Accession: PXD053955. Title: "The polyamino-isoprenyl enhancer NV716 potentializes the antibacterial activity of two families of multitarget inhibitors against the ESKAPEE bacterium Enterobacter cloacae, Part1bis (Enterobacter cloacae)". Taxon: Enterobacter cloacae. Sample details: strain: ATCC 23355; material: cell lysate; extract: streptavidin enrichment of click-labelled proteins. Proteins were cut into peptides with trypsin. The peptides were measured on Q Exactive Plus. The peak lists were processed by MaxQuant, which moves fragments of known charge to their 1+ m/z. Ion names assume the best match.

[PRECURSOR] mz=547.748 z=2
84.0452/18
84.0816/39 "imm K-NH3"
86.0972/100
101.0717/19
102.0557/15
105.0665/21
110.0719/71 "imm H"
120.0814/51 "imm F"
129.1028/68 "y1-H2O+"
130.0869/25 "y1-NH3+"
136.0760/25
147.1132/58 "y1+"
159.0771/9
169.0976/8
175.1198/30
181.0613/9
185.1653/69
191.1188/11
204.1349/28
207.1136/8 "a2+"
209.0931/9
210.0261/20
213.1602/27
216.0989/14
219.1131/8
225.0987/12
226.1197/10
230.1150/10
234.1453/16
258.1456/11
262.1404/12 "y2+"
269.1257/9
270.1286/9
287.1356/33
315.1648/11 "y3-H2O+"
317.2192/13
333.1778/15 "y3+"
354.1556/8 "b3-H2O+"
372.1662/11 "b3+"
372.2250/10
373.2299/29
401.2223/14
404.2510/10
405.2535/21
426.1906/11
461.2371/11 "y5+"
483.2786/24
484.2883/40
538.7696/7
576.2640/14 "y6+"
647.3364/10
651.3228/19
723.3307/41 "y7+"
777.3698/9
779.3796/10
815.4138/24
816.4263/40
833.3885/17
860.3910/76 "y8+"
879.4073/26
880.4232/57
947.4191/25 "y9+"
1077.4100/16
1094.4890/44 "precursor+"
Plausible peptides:
1. FSHFDGAADK [99%]
Molecular formula: C49H67N13O16
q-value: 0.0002
Source protein: Altronate oxidoreductase (uxaB, A0A7H8UGV7)
Position in protein: 154-163
Measured neutral mass: 1093.481 Da
Residues whose order the peaks leave open: G6-A7